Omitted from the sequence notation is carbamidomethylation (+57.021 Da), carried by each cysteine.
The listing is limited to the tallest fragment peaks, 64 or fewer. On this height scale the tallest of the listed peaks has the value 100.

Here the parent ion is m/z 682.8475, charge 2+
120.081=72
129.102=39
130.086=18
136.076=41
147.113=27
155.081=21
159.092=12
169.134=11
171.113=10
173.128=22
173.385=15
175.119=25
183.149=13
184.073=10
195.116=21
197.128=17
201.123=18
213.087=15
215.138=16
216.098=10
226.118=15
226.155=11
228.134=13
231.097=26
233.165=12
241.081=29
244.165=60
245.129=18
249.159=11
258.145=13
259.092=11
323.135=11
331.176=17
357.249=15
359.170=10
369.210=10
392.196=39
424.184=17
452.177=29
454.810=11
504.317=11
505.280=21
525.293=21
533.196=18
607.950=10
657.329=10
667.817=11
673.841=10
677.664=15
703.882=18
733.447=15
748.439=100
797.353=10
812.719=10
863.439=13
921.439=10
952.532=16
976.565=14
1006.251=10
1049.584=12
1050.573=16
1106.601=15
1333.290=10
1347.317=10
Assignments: 120.081 -> immonium F | 129.102 -> y1-H2O | 130.086 -> y1-NH3 | 147.113 -> y1 | 226.155 -> y2-H2O | 231.097 -> a2 | 241.081 -> b2-H2O | 244.165 -> y2 | 259.092 -> b2 | 357.249 -> y3 | 359.170 -> int. GPGF | 392.196 -> int. FPF | 452.177 -> b5-H2O | 504.317 -> y4 | 505.280 -> int. PFFL | 525.293 -> y9++ | 673.841 -> prec-H2O++ | 748.439 -> y6 | 952.532 -> y8 | 1049.584 -> y9 | 1106.601 -> y10
Leading candidate: EEGPGFPFFLPK (99%)
PTMs: none; Molecular formula: C68H93N13O17; Calculated monoisotopic mass: 1363.6812 Da; Precursor error: -0.6 ppm; Intensity explained: 49%; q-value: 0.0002; Residues whose order the peaks leave open: G5-F6, P7-F8

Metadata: Conditions of this sample: organism: human gut microbiota; material: fecal microbes (stool). The peptides come from proteins digested with trypsin. Instrument: Orbitrap Fusion, HCD.